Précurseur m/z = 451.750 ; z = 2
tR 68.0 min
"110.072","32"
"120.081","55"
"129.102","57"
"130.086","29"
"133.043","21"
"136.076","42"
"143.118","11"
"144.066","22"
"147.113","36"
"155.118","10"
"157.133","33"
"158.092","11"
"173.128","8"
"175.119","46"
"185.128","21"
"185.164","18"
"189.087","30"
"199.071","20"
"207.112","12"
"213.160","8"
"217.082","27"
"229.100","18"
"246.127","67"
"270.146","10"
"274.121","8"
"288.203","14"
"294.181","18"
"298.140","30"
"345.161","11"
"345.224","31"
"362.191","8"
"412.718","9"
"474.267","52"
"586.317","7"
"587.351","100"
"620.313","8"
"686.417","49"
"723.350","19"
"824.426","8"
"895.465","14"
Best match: DTVIEGLR
Match probability: 99%
PTMs: none
Formula: C38H67N11O14
Monoisotopic mass: 901.4869 Da
Matched intensity: 44%
From protein: 1-acyl-sn-glycerol-3-phosphate acyltransferase gamma (Agpat3, Q9D517)
Position in protein: 153-160
Protein's organism: Mus musculus
Assignments:
587.351	y5
474.267	y4
686.417	y6
175.119	y1
345.224	y3
189.087	a2
298.140	b3-H2O
217.082	b2
199.071	b2-H2O
294.181	y5 2+
185.164	int(VI-CO)
288.203	y2
158.092	y1-NH3
213.160	int(VI)
Likely also present: C(+57.02)LALATHDNPLK (3+), giving y1 147.113, b2 274.121, b3 345.161, y5 586.317, y7 824.426, y8 895.465

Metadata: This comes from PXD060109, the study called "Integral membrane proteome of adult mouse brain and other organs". Sampled organism(s): Mus musculus. Recorded for this sample: genotype: wild type; material: kidney; extract: integral membrane fraction (carbonate-extracted); time: adult. Protease: trypsin.